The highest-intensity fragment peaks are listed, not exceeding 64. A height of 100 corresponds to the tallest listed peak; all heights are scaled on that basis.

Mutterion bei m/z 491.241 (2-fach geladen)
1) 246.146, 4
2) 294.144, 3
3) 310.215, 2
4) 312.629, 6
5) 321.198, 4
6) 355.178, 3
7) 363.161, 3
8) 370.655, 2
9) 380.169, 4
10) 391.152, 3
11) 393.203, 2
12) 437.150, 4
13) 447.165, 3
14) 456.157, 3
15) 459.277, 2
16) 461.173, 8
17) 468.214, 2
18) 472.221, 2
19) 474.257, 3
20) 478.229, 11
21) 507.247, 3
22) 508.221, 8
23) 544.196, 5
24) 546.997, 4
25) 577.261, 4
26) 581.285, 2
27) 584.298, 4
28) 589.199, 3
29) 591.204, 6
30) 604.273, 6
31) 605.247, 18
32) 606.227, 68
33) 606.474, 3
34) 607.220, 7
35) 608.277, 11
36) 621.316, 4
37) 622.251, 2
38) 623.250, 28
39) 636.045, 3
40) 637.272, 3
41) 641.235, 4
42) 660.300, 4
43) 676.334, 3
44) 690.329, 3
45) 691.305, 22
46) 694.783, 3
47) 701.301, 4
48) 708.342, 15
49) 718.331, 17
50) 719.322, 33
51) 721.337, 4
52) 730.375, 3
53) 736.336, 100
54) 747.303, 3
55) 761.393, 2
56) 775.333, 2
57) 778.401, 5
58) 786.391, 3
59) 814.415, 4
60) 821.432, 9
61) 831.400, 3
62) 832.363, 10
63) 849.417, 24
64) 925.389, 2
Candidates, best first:
  QHNQDLIN: very likely, 95%
Mods: none
Elemental formula: C40H64N14O15
Matched intensity: 60%
Backbone bonds with an ion: 5 of 7
Precursor neutral mass: 980.467 Da
Fragment matches: y2 at 246.146, b3 at 380.169, y4 at 474.257, b4 at 508.221, y5-H2O at 584.298, b5-H2O at 605.247, b5-NH3 at 606.227, b5 at 623.250, a6 at 708.342, b6-H2O at 718.331, b6-NH3 at 719.322, b6 at 736.336, b7-H2O at 831.400, b7 at 849.417

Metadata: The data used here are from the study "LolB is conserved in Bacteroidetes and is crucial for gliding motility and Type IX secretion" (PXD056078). The sample is from Flavobacterium johnsoniae. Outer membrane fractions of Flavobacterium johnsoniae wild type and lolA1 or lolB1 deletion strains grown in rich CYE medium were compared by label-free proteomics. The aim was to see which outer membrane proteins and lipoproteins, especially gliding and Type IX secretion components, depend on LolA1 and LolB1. The protease used was trypsin. The spectra were recorded on timsTOF Pro.